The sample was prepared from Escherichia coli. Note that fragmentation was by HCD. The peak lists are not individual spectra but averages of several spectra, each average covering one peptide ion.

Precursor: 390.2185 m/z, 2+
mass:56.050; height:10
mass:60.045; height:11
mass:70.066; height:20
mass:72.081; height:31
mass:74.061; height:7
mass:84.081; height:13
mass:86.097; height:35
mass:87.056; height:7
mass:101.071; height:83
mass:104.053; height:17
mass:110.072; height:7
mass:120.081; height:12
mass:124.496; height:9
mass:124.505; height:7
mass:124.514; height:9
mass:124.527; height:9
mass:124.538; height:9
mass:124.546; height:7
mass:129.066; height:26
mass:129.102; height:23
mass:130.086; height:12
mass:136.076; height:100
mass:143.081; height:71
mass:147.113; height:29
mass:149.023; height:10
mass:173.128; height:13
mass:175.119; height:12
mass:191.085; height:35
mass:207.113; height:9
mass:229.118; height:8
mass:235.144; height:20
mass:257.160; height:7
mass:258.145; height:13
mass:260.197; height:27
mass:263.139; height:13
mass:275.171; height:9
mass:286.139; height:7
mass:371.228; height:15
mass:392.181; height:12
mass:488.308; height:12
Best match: GAYVELK
Assignment confidence: 99%
Could also be: none
Modified residues: none; Formula: C36H58N8O11; Calculated monoisotopic mass: 778.4225 Da; Explained intensity: 58%; Backbone bonds with an ion: 4 of 6; Organism: Escherichia coli
Interpreted peaks: 147.11 y1; 260.20 y2; 488.31 y4; 129.07 b2; 129.10 y1-H2O; 130.09 y1-NH3; 371.23 y3-H2O; 101.07 a2; 229.12 int VE; 235.14 int YV-CO; 263.14 int YV; 392.18 int YVE; 72.08 imm V; 84.08 imm K-NH3; 86.10 imm L/I; 136.08 imm Y